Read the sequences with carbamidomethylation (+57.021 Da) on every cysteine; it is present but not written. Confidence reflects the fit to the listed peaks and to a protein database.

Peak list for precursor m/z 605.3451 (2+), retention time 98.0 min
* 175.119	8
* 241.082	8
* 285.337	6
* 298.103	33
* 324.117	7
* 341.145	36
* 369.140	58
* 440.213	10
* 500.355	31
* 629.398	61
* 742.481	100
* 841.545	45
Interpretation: (pyro)-QEGAVLELVIR (confident, 99%)
Modifications: cyclisation to pyroglutamate on the N-terminus
Elemental formula: C54H92N14O17
Monoisotopic mass: 1208.6765 Da
Precursor error: -0.7 ppm
Matched intensity: 94%
Bond coverage: 7 of 10
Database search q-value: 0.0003
Observed mass: 1208.676 Da
Order not fixed by the main ion series: Q1-E2, L8-I10
Peak annotations: 175.119 = y(1) | 500.355 = y(4) | 629.398 = y(5) | 742.481 = y(6) | 841.545 = y(7) | 241.082 = b(2) | 298.103 = b(3) | 369.140 = b(4) | 341.145 = a(4)

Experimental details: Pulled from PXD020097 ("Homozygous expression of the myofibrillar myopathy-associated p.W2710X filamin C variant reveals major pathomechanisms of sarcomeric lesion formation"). The sample analysed here came from Mus musculus. Experimental condition: material: soleus muscle fiber sarcoplasm, laser-microdissected; extract: tryptic digest. Proteolysis: trypsin. Spectra were acquired on Q Exactive.